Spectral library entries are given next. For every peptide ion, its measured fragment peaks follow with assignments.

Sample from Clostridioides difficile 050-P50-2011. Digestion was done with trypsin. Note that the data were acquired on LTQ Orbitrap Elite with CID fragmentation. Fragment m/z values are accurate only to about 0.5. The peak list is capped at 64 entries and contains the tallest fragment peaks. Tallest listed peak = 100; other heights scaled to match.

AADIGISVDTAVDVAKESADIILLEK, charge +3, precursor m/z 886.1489
343.20	4	?
513.02	3	?
541.48	6	?
585.58	2	?
596.46	4	?
704.12	3	?
715.08	4	y13^2+
728.65	2	?
734.90	3	?
761.29	3	?
772.76	5	?
780.01	2	?
796.39	2	?
800.43	2	?
806.73	4	?
813.65	3	?
822.34	6	?
826.91	4	?
832.46	3	?
839.51	3	?
840.63	2	?
841.62	3	?
842.54	3	b9
843.62	4	y7
846.58	3	?
849.73	5	?
850.38	3	?
851.33	3	?
854.23	4	?
855.35	4	?
856.90	3	?
857.95	7	?
860.14	3	?
863.51	3	?
865.91	7	?
867.62	11	?
868.57	12	?
869.89	4	?
873.57	3	?
874.53	5	?
908.35	6	?
912.10	5	?
922.18	4	?
951.09	2	?
965.86	24	y18^2+
1008.77	2	?
1015.42	19	y19^2+
1046.51	3	?
1049.77	4	?
1058.86	100	y20^2+
1059.74	14	?
1078.67	3	?
1104.58	2	?
1115.13	9	y21^2+
1115.83	18	?
1126.84	3	?
1134.89	7	?
1142.73	4	?
1143.94	82	y22^2+
1144.72	13	?
1200.63	12	y23^2+ or a13
1247.58	3	?
1258.14	7	?
1258.77	3	y11
Confidence in the match: 99%